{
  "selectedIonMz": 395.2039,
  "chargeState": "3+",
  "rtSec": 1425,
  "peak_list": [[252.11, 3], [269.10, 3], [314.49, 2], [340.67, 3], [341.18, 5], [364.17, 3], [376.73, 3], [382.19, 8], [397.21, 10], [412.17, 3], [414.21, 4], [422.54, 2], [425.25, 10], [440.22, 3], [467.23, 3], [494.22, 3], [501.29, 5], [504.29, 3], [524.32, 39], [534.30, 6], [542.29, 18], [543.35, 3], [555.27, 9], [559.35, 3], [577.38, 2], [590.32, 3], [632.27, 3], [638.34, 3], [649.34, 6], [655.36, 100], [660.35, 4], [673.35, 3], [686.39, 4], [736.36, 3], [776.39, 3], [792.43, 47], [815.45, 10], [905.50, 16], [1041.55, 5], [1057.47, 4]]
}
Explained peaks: 425.25 [y(3) +HRL]; 524.32 [y(4) +V]; 655.36 [y(5) +M]; 792.43 [y(6) +H]; 905.50 [y(7) +L]; 638.34 [y(5)-NH3]; 269.10 [int. HM]; 382.19 [int. LHM]; 414.21 [int. YLH]
Proposed peptide: DYLHMVHRL, probability 99%
PTMs: none
Molecular formula: C53H82N16O13S
Calculated monoisotopic mass: 1182.5968 Da
Error: -5.8 ppm
Bonds covered: 5 of 8
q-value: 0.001
Neutral mass: 1182.590 Da

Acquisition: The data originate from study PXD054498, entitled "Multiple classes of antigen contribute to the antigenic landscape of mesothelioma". The biological source of the sample is Homo sapiens. Sample conditions: material: pleural effusion cells; clinical group: epithelioid malignant pleural mesothelioma; extract: HLA class I peptides (W6/32 immunoprecipitation). Sample preparation did not include digestion with a protease. Analysis was carried out on Bruker Daltonics timsTOF series.